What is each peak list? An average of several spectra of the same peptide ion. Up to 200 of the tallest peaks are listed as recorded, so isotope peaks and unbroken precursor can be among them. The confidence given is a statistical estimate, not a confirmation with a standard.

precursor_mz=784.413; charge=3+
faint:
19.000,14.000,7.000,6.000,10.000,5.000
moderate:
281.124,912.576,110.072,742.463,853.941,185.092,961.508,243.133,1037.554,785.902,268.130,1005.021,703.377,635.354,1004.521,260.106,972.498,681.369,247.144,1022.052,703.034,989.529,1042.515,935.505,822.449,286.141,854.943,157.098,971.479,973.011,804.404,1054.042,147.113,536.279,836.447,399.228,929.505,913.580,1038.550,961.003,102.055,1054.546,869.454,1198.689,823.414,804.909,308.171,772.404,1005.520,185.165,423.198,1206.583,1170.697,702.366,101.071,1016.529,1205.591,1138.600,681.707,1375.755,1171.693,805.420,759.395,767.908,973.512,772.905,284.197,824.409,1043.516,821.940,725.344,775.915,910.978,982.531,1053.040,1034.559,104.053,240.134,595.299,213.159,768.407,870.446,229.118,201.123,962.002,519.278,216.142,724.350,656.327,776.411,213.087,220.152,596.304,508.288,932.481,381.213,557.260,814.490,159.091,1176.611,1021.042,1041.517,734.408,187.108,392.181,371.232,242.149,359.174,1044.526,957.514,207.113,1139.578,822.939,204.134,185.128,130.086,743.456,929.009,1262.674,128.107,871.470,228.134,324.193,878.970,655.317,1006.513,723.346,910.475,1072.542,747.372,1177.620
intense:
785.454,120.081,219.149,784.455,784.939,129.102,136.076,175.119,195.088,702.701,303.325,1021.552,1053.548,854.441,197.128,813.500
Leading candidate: FVPSTIVNM(ox)VAGHLTIM(ox)YGLR - secure
Modifications: oxidation on M9 and oxidation on M17 | Matched intensity: 34% | Residues the ladder does not order: F1-V2, N8-A11, G12-H13, T15-I16, Y18-L20
Interpreted peaks: y1 (175.12); y4 (508.29); y5 (655.32); y7 (869.45); y8 (982.53); y10 (1176.61); y14 2+ (804.40); y15 2+ (853.94); y16 2+ (910.48); y17 2+ (961.00); y18 2+ (1004.52); y19 2+ (1053.04); y19 3+ (702.37); b2 (247.14); y14-CH4SO 2+ (772.40); y15-CH4SO 2+ (821.94); y17-CH4SO 2+ (929.01); y19-CH4SO 2+ (1021.04); a2 (219.15); internal-VAG (228.13); internal-PST-H2O (268.13); internal-PST (286.14); internal-GHL (308.17); internal-PSTI (399.23); immonium M (104.05); immonium H (110.07); immonium F (120.08); immonium Y (136.08); a2 isotope (220.15); y14-CH4SO 2+ isotope (772.91); y14 2+ isotope (804.91); y14 2+ 2nd isotope (805.42); y15-CH4SO 2+ isotope (822.45); y15-CH4SO 2+ 2nd isotope (822.94); y15 2+ isotope (854.44); y15 2+ 2nd isotope (854.94); y7 isotope (870.45); y16 2+ isotope (910.98); y17-CH4SO 2+ isotope (929.51); y17 2+ isotope (961.51); y17 2+ 2nd isotope (962.00); y18 2+ isotope (1005.02); y18 2+ 2nd isotope (1005.52); y19 2+ isotope (1053.55); y19 2+ 2nd isotope (1054.04); y19 2+ 3rd isotope (1054.55); y10 isotope (1177.62)

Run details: The sample material stems from Escherichia coli. Fragmentation | HCD.